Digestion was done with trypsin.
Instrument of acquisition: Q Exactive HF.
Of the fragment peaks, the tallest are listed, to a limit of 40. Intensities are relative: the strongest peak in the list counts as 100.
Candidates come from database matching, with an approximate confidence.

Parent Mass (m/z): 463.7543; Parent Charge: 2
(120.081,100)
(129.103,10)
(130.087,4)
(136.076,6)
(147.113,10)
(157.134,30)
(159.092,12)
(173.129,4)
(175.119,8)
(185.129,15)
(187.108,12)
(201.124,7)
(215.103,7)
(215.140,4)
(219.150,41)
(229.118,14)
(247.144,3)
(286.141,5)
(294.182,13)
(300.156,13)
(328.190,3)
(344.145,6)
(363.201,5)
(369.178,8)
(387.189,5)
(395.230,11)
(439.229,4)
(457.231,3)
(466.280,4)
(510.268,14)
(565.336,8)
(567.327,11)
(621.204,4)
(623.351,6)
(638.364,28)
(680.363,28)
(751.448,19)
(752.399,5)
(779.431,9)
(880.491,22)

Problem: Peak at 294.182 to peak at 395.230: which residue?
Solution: The gap amounts to 101.048; the matching residue is threonine (T) at residue mass 101.048.

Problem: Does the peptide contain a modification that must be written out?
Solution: No, none to report.

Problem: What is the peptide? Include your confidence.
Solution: {"FVDGLTFK": "99%"}

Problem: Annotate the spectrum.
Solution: 120.081 is imm. F | 129.103 is y1-H2O | 130.087 is y1-NH3 | 147.113 is y1 | 187.108 is VD-CO internal | 215.103 is VD internal | 215.140 is LT internal | 219.150 is a2 | 247.144 is b2 | 286.141 is DGL internal | 294.182 is y2 | 387.189 is DGLT internal | 395.230 is y3 | 565.336 is y5 | 680.363 is y6 | 779.431 is y7

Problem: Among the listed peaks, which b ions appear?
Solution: b2.

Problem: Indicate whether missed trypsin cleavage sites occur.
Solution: No.

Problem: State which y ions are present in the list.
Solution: y1, y2, y3, y5, y6 and y7.

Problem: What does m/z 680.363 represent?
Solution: Ion: y6. m/z: 680.363. Corresponds to the last 6 residues (DGLTFK), charge 1+.